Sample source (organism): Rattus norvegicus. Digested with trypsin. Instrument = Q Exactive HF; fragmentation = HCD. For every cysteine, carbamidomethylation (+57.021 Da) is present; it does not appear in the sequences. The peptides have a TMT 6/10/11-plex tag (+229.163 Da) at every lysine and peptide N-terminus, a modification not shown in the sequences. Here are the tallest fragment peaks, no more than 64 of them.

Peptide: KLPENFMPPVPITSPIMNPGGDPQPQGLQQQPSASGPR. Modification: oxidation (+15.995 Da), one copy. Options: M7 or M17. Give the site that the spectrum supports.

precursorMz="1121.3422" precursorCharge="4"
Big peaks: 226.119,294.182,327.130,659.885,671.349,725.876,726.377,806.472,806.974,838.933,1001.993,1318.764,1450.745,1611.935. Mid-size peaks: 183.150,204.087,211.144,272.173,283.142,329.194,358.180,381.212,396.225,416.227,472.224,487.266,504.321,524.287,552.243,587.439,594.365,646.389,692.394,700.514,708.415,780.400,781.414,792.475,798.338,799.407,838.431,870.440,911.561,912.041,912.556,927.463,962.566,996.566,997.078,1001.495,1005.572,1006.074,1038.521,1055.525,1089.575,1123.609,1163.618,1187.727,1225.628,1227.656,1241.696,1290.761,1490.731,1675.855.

The observation of b7 2+ at 659.885, b10 2+ at 806.472 and b7 at 1318.764 is consistent with M17 and inconsistent with M7. The modification resides on M17; written in full, KLPENFMPPVPITSPIM[+15.9949]NPGGDPQPQGLQQQPSASGPR.

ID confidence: 0.99
Annotated peaks: 183.150 is int LP-CO | 211.144 is int LP | 226.119 is int PQ | 272.173 is y2 | 283.142 is int PQG | 294.182 is int PPV | 327.130 is int PGGD | 329.194 is y3 | 358.180 is int PIM[+15.9949] | 396.225 is int PQGL | 416.227 is y4 | 472.224 is int PIM[+15.9949]N | 487.266 is y5 | 504.321 is int PPVPI | 524.287 is int PQGLQ | 552.243 is int PGGDPQ | 594.365 is b6 2+ | 659.885 is b7 2+ | 671.349 is y7 | 700.514 is b2 | 708.415 is b8 2+ | 725.876 is y14 2+ | 726.377 is y14 2+ isotope | 799.407 is y8 | 806.472 is b10 2+ | 806.974 is b10 2+ isotope | 838.431 is y16 2+ | 838.933 is y16 2+ isotope | 927.463 is y9 | 1001.495 is y20 2+ | 1001.993 is y20 2+ isotope | 1005.572 is b14 2+ | 1006.074 is b14 2+ isotope | 1055.525 is y10 | 1187.727 is b6 | 1225.628 is y12 | 1290.761 is a7 | 1318.764 is b7 | 1450.745 is y14 | 1611.935 is b10 | 1675.855 is y16